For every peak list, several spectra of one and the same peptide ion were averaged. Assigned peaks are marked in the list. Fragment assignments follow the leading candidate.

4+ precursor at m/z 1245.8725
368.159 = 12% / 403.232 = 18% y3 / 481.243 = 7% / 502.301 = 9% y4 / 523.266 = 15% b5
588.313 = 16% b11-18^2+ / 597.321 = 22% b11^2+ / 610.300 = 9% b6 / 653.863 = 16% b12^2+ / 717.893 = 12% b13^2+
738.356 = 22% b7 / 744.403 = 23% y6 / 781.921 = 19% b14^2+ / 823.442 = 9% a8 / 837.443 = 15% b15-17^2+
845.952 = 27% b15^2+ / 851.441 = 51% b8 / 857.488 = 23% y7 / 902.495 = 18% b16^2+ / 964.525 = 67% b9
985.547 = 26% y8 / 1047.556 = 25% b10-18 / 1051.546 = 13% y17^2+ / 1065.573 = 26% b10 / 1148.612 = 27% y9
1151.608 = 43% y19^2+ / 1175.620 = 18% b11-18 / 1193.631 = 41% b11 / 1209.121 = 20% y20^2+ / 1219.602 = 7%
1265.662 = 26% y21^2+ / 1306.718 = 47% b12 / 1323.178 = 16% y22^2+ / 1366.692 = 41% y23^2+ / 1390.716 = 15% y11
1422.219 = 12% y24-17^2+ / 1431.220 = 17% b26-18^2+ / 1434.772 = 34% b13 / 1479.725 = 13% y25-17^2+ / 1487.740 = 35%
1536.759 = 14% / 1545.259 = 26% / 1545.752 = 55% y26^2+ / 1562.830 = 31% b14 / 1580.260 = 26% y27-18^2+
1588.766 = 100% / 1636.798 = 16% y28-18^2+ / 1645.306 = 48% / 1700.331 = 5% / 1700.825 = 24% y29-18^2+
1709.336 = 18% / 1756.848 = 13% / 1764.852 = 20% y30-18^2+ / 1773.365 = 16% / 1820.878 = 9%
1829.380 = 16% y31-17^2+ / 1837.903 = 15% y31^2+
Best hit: ISNAHSQLLTQLQQQLSDN[Deamidated]QSDIDSLRGQIQENQYQLNQVVER
How sure: very likely, 95%
Runners-up: none close
Molecular formula: C208H339N65O77
Bonds covered: 26 of 42
Stretches of unproven order: I1-H5, D18-Q20, S25-L26, R27-E32, N33-Q34, N38-Q39, V41-R43

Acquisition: In terms of species, the sample is from Escherichia coli. MS2 fragmentation method: HCD.